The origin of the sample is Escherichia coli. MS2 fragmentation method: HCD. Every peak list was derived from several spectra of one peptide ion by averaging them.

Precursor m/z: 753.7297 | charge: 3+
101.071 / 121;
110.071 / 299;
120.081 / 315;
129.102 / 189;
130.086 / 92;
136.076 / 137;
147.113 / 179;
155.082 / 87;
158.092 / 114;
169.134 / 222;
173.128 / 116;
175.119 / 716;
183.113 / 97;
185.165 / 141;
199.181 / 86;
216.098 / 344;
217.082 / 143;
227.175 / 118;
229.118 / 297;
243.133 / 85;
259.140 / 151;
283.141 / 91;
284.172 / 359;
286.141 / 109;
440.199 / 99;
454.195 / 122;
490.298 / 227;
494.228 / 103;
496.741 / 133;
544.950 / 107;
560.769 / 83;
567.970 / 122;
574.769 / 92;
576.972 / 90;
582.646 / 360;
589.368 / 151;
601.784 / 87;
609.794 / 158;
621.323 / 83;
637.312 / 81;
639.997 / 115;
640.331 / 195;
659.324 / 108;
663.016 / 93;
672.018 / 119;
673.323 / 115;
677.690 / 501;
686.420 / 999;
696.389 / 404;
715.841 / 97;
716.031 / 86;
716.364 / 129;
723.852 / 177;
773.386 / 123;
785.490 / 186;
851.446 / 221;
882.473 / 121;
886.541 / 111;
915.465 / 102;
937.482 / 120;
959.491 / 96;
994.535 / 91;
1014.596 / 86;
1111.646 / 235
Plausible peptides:
1. IDIGDLQNLQPGATVPVTLTR and a potassium ion in place of a proton (+37.956 Da), position not fixed by the fragments, probability 99%
From protein: Aconitate hydratase A (acnA, P25516)
Matched peaks: y1 at 175.119, y4 at 490.298, y5 at 589.368, y6 at 686.420, y7 at 785.490, y8 at 886.541, y10 at 1014.596, y11 at 1111.646, y18^2 at 959.491, y18^3 at 639.997, y19^3 at 677.690, y20^3 at 716.031, b2 at 229.118, y1-NH3 at 158.092, y2-NH3 at 259.140, internal QPG at 283.141, internal DIG at 286.141, imm Q at 101.071, y18^3 iso1 at 640.331, y20^3 iso1 at 716.364